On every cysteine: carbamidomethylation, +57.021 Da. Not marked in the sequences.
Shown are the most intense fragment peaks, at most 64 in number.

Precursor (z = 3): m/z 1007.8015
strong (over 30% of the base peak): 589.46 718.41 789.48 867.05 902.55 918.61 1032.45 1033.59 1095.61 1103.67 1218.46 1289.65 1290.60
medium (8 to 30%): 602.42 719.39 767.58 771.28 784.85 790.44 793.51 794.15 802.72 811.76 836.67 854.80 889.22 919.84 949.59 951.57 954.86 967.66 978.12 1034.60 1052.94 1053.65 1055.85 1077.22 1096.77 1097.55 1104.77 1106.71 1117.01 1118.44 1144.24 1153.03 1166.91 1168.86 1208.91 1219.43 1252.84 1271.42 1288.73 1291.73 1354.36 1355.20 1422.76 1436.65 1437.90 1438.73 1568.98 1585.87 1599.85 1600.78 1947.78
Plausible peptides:
1) R[Label:13C(6)15N(4)]QDLEDSLQAQQYFADANEAESWMR[Label:13C(6)15N(4)] 0.99
Chemical formula: C115[13C]12H189N29[15N]8O46S; Mass error: +11.7 ppm; Matched intensity: 62%; Bonds covered: 13 of 24; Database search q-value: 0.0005
Annotation:
ion	m/z
y4	589.46
y5	718.41
y6	789.48
y7	918.61
y8	1032.45
y9	1103.67
y10	1218.46
y11	1289.65
y12	1436.65
y13	1599.85
b6	767.58
b8	967.66
b9	1095.61
b12	1422.76
b13	1585.87
b13++	793.51
b14++	867.05
b15++	902.55
b18++	1052.94
b19++	1117.01
y23-H2O++	1355.20
b8-H2O	949.59
y5 iso1	719.39
y6 iso1	790.44
y8 iso1	1033.59
b9 iso1	1096.77
y9 iso1	1104.77
y10 iso1	1219.43
y11 iso1	1290.60
y13 iso1	1600.78

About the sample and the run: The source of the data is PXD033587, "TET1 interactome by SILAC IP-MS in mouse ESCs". Sample from Mus musculus. The sample: material: embryonic stem cells; silac mix: empty vector IP (light) vs Tet1 FLAG IP (heavy). enzyme=trypsin. Tandem mass spectra were obtained on LTQ Orbitrap Velos by means of CID fragmentation. The fragment scans are low resolution (about ±0.5 m/z).